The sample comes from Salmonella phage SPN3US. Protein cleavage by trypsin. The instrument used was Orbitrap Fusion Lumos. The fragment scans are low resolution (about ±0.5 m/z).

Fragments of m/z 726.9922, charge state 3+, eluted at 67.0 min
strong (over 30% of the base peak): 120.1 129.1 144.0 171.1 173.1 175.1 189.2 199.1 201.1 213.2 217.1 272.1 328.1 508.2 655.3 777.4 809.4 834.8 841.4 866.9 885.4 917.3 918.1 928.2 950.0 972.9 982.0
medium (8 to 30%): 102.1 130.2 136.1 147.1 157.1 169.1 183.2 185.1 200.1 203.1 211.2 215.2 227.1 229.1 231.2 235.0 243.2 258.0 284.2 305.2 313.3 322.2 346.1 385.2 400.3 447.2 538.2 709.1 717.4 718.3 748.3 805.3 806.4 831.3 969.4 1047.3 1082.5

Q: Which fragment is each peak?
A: 175.1 -> y1, 322.2 -> y2, 211.2 -> y3++, 508.2 -> y4, 655.3 -> y5, 841.4 -> y7, 538.2 -> y9++, 809.4 -> y14++, 866.9 -> y15++, 917.3 -> y16++, 982.0 -> y17++, 217.1 -> b2, 346.1 -> b3, 447.2 -> b4, 805.3 -> b7, 1047.3 -> b9, 157.1 -> y1-H2O, 199.1 -> b2-H2O, 189.2 -> a2, 328.1 -> b3-H2O or y5++, 120.1 -> imm. F

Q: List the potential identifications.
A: DTETDSRLEGM[+15.9949]SDAFSVFR
Estimated probability: 0.99

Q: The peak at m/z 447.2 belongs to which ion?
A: The ion b4 gives the peak at m/z 447.2; it corresponds to the first 4 residues (DTET), charge 1+.

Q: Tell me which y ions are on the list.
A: y1, y2, y3, y4, y5, y7, y9, y14, y15, y16 and y17.